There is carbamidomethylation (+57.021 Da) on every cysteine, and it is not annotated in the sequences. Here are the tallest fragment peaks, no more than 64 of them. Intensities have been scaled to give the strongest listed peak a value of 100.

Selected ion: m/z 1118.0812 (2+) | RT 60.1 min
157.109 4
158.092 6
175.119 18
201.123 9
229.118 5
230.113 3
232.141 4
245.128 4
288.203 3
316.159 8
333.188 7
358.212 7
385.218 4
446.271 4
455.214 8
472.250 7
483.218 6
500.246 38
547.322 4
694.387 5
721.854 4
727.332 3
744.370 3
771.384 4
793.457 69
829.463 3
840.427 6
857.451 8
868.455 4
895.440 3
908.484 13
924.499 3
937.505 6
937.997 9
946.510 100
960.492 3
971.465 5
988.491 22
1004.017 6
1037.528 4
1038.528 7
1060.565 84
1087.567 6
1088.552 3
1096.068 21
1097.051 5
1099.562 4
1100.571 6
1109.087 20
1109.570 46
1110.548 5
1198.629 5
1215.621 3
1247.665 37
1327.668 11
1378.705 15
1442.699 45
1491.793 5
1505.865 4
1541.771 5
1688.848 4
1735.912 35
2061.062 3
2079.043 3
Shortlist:
1. DIDRPFLMPIEDVFTITGR (almost certain)
Calculated monoisotopic mass: 2234.1405 Da
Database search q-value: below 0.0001
Source protein: Elongation factor Tu (tuf, Q0RRS3)
Location: 208-226
Protein's organism: Frankia alni
Neutral mass: 2234.148 Da
Residues the ladder does not order: P5-F6, P9-I10
Fragment assignments: y1-H2O+ (157.11), y1-NH3+ (158.09), y1+ (175.12), a2+ (201.12), b2+ (229.12), y2+ (232.14), PF internal (245.13), y3-NH3+ (316.16), y3+ (333.19), PFL internal (358.21), IDR internal (385.22), y4+ (446.27), PIED internal (455.21), a4+ (472.25), b4-NH3+ (483.22), b4+ (500.25), y5+ (547.32), y6+ (694.39), b12++ (721.85), b6+ (744.37), b13++ (771.38), y7+ (793.46), b7-NH3+ (840.43), b7+ (857.45), y15++ (868.46), b15++ (895.44), y8+ (908.48), y16-H2O++ (937.51), y16-NH3++ (938.00), y16++ (946.51), a8+ (960.49), b8-NH3+ (971.47), b8+ (988.49), y17++ (1004.02), y9+ (1037.53), y18++ (1060.57), prec-NH3++ (1109.57), b10+ (1198.63), y11+ (1247.67), b11+ (1327.67), y12+ (1378.71), b12+ (1442.70), y13+ (1491.79), b13+ (1541.77), b14+ (1688.85), y15+ (1735.91)

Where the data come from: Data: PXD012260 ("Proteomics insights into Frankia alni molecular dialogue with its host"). Sample species: Frankia alni ACN14a. Experimental condition: strain: ACN14a. Digest: trypsin. These spectra were measured on Q Exactive.